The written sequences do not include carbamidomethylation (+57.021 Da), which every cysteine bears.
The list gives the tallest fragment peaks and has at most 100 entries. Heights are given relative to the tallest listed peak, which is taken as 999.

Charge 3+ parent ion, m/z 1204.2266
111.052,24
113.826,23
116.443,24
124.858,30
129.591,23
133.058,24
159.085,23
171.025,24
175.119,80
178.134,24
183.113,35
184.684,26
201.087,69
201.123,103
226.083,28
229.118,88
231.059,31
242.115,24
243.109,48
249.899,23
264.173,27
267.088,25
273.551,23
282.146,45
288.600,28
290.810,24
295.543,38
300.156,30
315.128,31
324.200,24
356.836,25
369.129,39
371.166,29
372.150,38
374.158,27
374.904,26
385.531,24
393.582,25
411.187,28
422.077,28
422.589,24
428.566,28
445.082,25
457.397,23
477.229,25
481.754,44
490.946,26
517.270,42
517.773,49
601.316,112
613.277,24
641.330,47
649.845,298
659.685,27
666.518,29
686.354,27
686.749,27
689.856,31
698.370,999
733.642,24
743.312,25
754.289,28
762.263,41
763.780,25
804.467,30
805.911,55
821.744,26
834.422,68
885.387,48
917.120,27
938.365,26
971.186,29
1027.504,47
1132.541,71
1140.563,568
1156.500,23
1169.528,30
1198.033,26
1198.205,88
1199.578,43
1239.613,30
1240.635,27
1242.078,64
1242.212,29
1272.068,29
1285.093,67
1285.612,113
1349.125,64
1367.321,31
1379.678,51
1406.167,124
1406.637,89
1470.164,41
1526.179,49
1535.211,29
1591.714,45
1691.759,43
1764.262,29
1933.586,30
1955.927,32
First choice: EVAENQQNQSSDPEEEKGSQPPPAAESQSSLRR picked at isotope +1 (0.30); EVAEN(deam)QQNQSSDPEEEKGSQPPPAAESQSSLRR (0.25); EVAENQ(deam)QNQSSDPEEEKGSQPPPAAESQSSLRR (0.20); EVAENQQN(deam)QSSDPEEEKGSQPPPAAESQSSLRR (0.05); other (0.20)
Observed mass: 3609.658 Da (M+1 peak)
Labelled peaks for the leading candidate:
| m/z | ion |
|---|---|
| 175.119 | y1 |
| 481.754 | y8++ |
| 517.270 | y9++ |
| 601.316 | y11++ |
| 649.845 | y12++ |
| 698.370 | y13++ |
| 805.911 | y15++ |
| 834.422 | y16++ |
| 1027.504 | y19++ |
| 1140.563 | y21++ |
| 1285.093 | y24++ |
| 1349.125 | y25++ |
| 1406.167 | y26++ |
| 1470.164 | y27++ |
| 229.118 | b2 |
| 300.156 | b3 |
| 1156.500 | b21++ |
| 641.330 | y12-NH3++ |
| 689.856 | y13-NH3++ |
| 282.146 | b3-H2O |
| 411.187 | b4-H2O |
| 201.123 | a2 |
| 1198.205 | prec-NH3+++ |
| 201.087 | internal-AE |
| 243.109 | internal-NQ |
| 315.128 | internal-AEN |
| 371.166 | internal-NQQ |
| 372.150 | internal-ENQ |
| 613.277 | internal-PEEEK |
| 517.773 | y9++ isotope |

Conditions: Sample from Homo sapiens. Sample details: clinical group: histologically normal; time: adult; material: testis; extract: basic reversed-phase peptide fractionation; method: basic reversed-phase fractionation, LTQ Orbitrap Elite; fraction: 10. Peptides were produced with trypsin as the protease. Fragmentation type: HCD.